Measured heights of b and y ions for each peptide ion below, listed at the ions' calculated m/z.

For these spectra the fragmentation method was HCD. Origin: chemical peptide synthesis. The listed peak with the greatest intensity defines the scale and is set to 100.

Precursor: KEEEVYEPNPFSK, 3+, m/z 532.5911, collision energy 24
689.36 = 100.0 y6
615.30 = 72.8 b5
345.18 = 72.3 y6++
778.36 = 42.4 b6
478.27 = 27.2 y4
907.40 = 23.2 b7
516.23 = 12.3 b4
818.40 = 10.7 y7
592.31 = 6.0 y5
981.47 = 3.8 y8
234.14 = 3.7 y2
454.21 = 3.5 b7++
389.68 = 3.2 b6++
491.24 = 2.6 y8++
147.11 = 2.4 y1
239.64 = 1.9 y4++
258.14 = 1.9 b2
387.19 = 1.6 b3
381.21 = 1.1 y3
308.15 = 1.0 b5++
409.71 = 0.9 y7++
1118.50 = 0.9 b9
296.66 = 0.6 y5++
559.75 = 0.3 b9++
258.62 = 0.3 b4++
608.28 = 0.2 b10++
502.73 = 0.2 b8++
540.77 = 0.1 y9++

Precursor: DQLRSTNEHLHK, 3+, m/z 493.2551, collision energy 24
617.84 = 100.0 y10++
666.33 = 83.3 b11++
541.25 = 44.2 b9++
147.11 = 38.8 y1
244.09 = 36.6 b2
597.80 = 31.4 b10++
561.29 = 21.5 y9++
534.31 = 20.9 y4
397.26 = 16.8 y3
267.66 = 16.7 y4++
944.44 = 16.0 b8
284.17 = 15.1 y2
815.40 = 12.7 b7
1194.59 = 10.1 b10
701.36 = 9.9 b6
663.36 = 9.3 y5
472.73 = 7.6 b8++
389.20 = 6.3 y6++
777.40 = 5.8 y6
332.18 = 5.6 y5++
483.24 = 5.3 y8++
513.28 = 3.5 b4
408.20 = 3.3 b7++
681.87 = 2.8 y11++
357.18 = 2.8 b3
1081.50 = 2.3 b9
257.14 = 1.3 b4++
351.18 = 0.9 b6++
439.73 = 0.8 y7++

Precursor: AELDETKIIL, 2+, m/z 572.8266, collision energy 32
201.09 = 100.0 b2
900.47 = 60.9 b8
132.10 = 30.8 y1
787.38 = 22.0 b7
245.19 = 20.2 y2
831.48 = 19.9 y7
659.29 = 15.1 b6
944.57 = 12.7 y8
587.41 = 11.3 y5
716.46 = 9.8 y6
1013.55 = 9.4 b9
486.36 = 8.6 y4
558.24 = 8.6 b5
314.17 = 7.6 b3
429.20 = 6.3 b4
394.20 = 3.2 b7++
472.79 = 1.3 y8++
358.27 = 1.2 y3
450.74 = 1.1 b8++
507.28 = 0.6 b9++

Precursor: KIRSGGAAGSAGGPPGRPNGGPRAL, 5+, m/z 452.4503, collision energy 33
546.31 = 100.0 y11++
443.25 = 17.7 b10++
594.83 = 15.9 y12++
396.89 = 11.5 y12+++
651.85 = 9.9 y14++
535.79 = 7.4 b13++
507.28 = 5.4 b12++
399.73 = 5.2 b9++
623.34 = 4.6 y13++
781.43 = 4.5 y8
478.77 = 4.3 b11++
497.78 = 4.2 y10++
798.46 = 2.3 b9
371.22 = 2.0 b8++
132.10 = 1.6 y1
670.40 = 1.5 b7
364.54 = 1.5 y11+++
391.22 = 1.2 y8++
687.37 = 1.2 y15++
741.44 = 1.0 b8
493.27 = 1.0 b17+++
335.70 = 1.0 b7++
885.49 = 0.9 b10
570.34 = 0.7 y6
441.24 = 0.5 b16+++
203.14 = 0.4 y2

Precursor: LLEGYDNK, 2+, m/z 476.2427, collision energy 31
725.31 = 100.0 y6
227.18 = 40.0 b2
596.27 = 38.9 y5
838.39 = 35.1 y7
261.16 = 30.8 y2
376.18 = 11.3 y3
147.11 = 10.3 y1
539.25 = 5.4 y4
419.70 = 3.1 y7++
356.22 = 2.1 b3

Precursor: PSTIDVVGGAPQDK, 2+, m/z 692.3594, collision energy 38
487.25 = 100.0 y4
672.33 = 33.3 y7
514.25 = 22.9 b5
286.14 = 22.7 b3
771.40 = 20.7 y8
185.09 = 15.6 b2
262.14 = 14.8 y2
985.49 = 11.7 y10
558.29 = 8.4 y5
615.31 = 8.2 y6
870.47 = 7.9 y9
147.11 = 4.8 y1
390.20 = 4.6 y3
613.32 = 3.8 b6
1098.58 = 3.2 y11
1286.66 = 3.2 y13
399.22 = 3.1 b4
1199.63 = 2.3 y12
897.47 = 0.7 b10
712.39 = 0.6 b7
493.25 = 0.4 y10++
826.43 = 0.3 b9

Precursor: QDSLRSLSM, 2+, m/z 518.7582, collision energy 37
150.06 = 100.0 y1
793.42 = 85.0 y7
237.09 = 57.5 y2
908.45 = 36.5 y8
444.23 = 20.8 b8++
593.31 = 19.2 y5
706.39 = 14.9 y6
687.34 = 10.3 b6
244.09 = 7.5 b2
800.43 = 6.5 b7
887.46 = 5.5 b8
344.17 = 3.3 b6++

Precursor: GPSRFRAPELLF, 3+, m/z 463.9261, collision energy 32
499.76 = 100.0 b9++
166.09 = 49.5 y1
556.30 = 48.4 b10++
612.85 = 18.4 b11++
279.17 = 2.8 y2
386.71 = 1.8 b7++
351.20 = 1.7 b6++
435.24 = 1.1 b8++
1111.60 = 1.1 b10
998.52 = 1.0 b9
155.08 = 0.7 b2

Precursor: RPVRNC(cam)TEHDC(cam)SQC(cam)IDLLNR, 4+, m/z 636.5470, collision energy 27
630.36 = 100.0 y5
600.92 = 72.8 b14+++
903.47 = 65.4 y7
547.57 = 51.3 b13+++
676.95 = 41.9 b16+++
743.44 = 41.9 y6
820.85 = 40.9 b13++
515.33 = 38.1 y4
475.88 = 32.4 b11+++
633.29 = 31.8 b10++
402.25 = 27.6 y3
756.83 = 20.1 b12++
504.89 = 17.6 b12+++
575.78 = 17.0 b9++
507.25 = 16.3 b8++
452.24 = 16.3 y7++
510.90 = 13.6 y12+++
422.53 = 10.1 b10+++
175.12 = 8.7 y1
1031.53 = 8.6 y8
713.31 = 8.2 b11++
289.16 = 7.3 y2
1118.56 = 7.1 y9

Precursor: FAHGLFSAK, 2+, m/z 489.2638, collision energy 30
380.21 = 100.0 y7++
622.36 = 34.4 y6
415.73 = 21.2 y8++
147.11 = 17.3 y1
759.41 = 15.1 y7
356.17 = 13.2 b3
218.15 = 6.5 y2
305.18 = 5.0 y3
219.11 = 4.8 b2
526.28 = 4.1 b5
565.33 = 4.0 y5
452.25 = 3.9 y4
413.19 = 3.3 b4
830.45 = 3.3 y8
673.35 = 2.8 b6
831.41 = 2.6 b8

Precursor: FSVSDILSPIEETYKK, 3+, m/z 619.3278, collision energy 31
1007.54 = 100.0 y8
1094.57 = 79.2 y9
504.27 = 71.2 y8++
761.90 = 70.5 y13++
762.40 = 58.6 b7
235.11 = 52.7 b2
811.44 = 40.3 y14++
547.79 = 38.7 y9++
854.95 = 34.3 y15++
1207.66 = 31.6 y10
797.40 = 29.9 y6
604.33 = 19.0 y10++
718.39 = 17.5 y12++
910.49 = 12.5 y7
660.87 = 11.0 y11++
649.32 = 10.1 b6
668.36 = 9.8 y5
147.11 = 9.7 y1
536.24 = 8.8 b5
539.32 = 7.9 y4
275.21 = 7.1 y2
438.27 = 5.0 y3
1320.74 = 3.5 y11
849.44 = 3.5 b8
1522.80 = 2.8 y13
455.75 = 2.6 y7++
334.18 = 2.4 b3
421.21 = 2.4 b4
1435.77 = 2.1 y12

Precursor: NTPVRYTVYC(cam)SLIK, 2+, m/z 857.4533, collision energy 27
1454.71 = 100.0 b12
260.20 = 69.2 y2
147.11 = 58.4 y1
1094.56 = 49.8 b9
749.91 = 49.5 y12++
931.50 = 48.3 b8
1567.79 = 34.8 b13
1341.63 = 33.0 b11
460.31 = 26.3 y4
671.32 = 26.1 b11++
216.10 = 23.8 b2
620.34 = 22.6 y5
547.79 = 22.2 b9++
783.41 = 19.4 y6
784.40 = 19.2 b13++
1254.59 = 18.5 b10
727.86 = 18.3 b12++
373.28 = 18.1 y3
800.43 = 9.2 y13++
627.80 = 8.1 b10++
832.43 = 7.1 b7

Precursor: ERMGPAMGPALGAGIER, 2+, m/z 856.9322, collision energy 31
792.41 = 100.0 y16++
175.12 = 69.6 y1
940.52 = 50.5 y10
883.50 = 24.1 y9
1071.56 = 23.5 y11
1427.71 = 23.3 y15
1296.67 = 23.1 y14
286.15 = 22.1 b2
1538.75 = 18.5 b16
1239.65 = 18.4 y13
602.33 = 12.2 y6
773.34 = 12.0 b7
648.84 = 11.5 y14++
830.36 = 10.9 b8
1111.54 = 8.9 b11
998.45 = 8.5 b10
620.33 = 8.4 y13++
1142.60 = 7.7 y12
417.19 = 7.6 b3
1168.56 = 7.0 b12
584.78 = 7.0 b12++
715.41 = 6.5 y7
474.21 = 6.4 b4
545.30 = 5.6 y5
642.30 = 5.2 b6
304.16 = 5.1 y2
1409.70 = 4.4 b15
474.27 = 4.2 y4
714.36 = 4.2 y15++
417.25 = 2.2 y3
786.45 = 2.0 y8